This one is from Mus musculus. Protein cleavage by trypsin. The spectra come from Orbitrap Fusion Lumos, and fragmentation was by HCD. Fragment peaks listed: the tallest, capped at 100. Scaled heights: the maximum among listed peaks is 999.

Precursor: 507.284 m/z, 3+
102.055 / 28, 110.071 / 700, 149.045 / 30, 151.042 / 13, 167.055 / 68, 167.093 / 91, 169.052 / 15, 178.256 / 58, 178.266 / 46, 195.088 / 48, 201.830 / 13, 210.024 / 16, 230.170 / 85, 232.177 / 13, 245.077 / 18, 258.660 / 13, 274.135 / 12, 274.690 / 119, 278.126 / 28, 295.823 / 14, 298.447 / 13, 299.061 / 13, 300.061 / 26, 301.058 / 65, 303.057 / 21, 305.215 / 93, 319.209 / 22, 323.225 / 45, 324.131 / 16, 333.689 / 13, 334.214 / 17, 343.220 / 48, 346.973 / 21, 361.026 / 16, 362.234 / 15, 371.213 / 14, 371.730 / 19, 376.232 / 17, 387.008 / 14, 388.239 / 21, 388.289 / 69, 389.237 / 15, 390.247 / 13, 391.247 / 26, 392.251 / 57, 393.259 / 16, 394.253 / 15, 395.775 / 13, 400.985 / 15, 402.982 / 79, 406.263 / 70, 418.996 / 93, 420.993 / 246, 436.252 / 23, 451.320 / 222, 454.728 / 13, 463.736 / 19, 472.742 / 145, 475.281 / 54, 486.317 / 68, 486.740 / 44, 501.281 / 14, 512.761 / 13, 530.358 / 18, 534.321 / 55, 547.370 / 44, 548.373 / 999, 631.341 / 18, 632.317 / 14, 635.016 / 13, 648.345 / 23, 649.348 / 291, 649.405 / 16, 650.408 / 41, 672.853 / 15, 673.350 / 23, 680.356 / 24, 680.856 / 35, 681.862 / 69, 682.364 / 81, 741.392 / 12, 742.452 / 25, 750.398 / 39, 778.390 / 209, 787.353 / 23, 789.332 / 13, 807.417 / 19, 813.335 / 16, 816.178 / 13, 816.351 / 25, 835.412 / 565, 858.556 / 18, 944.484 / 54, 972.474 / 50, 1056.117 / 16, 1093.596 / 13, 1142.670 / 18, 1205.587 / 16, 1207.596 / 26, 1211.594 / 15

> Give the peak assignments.
y(1) +K(+304.21) 451.32, y(2) +P 548.37, y(2)(2+) 274.69, y(3)(2+) +H 343.22, y(4) +G 742.45, y(4)(2+) 371.73, y(5)(2+) +E 436.25, b(1) +(+304.21)-T 406.26, b(2) +Q 534.32, b(3) +D 649.35, b(4) +E 778.39, b(5) +G 835.41, b(6) +H 972.47, b(6)(2+) 486.74, b(3)-H2O 631.34, b(3)-NH3 632.32, a(4) 750.40, a(5) 807.42, precursor-H2O(3+) 501.28, int(GH-CO) 167.09, int(GH) 195.09, int(DE) 245.08, int(EGH) 324.13, immonium E 102.06, immonium H 110.07, cleaved tag 305.22

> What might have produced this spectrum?
(+304.21)-TQDEGHPK(+304.21) 99%